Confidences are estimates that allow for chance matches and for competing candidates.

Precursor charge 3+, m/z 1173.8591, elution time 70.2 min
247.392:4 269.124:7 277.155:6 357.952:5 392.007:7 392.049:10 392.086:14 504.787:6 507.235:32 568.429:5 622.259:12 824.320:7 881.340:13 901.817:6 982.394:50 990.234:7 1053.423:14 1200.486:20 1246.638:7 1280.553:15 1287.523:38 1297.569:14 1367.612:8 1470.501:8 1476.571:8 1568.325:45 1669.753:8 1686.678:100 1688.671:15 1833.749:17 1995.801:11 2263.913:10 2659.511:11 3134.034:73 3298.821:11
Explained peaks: 1686.678 (y(16)), 982.394 (y(9)), 1287.523 (y(12)), 507.235 (y(4)), 1200.486 (y(11)), 1833.749 (y(17)), 1280.553 (b(12)-NH3), 1297.569 (b(12)), 1053.423 (y(10)), 881.340 (y(8)), 622.259 (y(5)), 269.124 (int PNG), 824.320 (y(7)), 277.155 (int IY)
Peptide matches:
1. QTFPGHESDINAIIYFPNGMSFATGSDDATC[Carbamidomethyl]R (probable, 90%)
Modified residues: carbamidomethylation on C31; Calculated monoisotopic mass: 3518.5507 Da; Error: +1.3 ppm; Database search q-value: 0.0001; From protein: Guanine nucleotide-binding protein subunit beta (G4VA12); Protein positions: 220-251; Taxon: Schistosoma mansoni; Order not fixed by the main ion series: Q1-A12, I13-Y15, P17-M20, S26-D27, A29-R32

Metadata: The sample was sourced from Schistosoma mansoni. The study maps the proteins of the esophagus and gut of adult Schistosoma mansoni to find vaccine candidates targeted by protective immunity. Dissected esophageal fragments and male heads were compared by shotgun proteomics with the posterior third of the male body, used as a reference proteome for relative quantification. Conditions of this sample: material: esophageal fragment; time: adult, 45 days after mouse infection. Digestion enzyme: trypsin.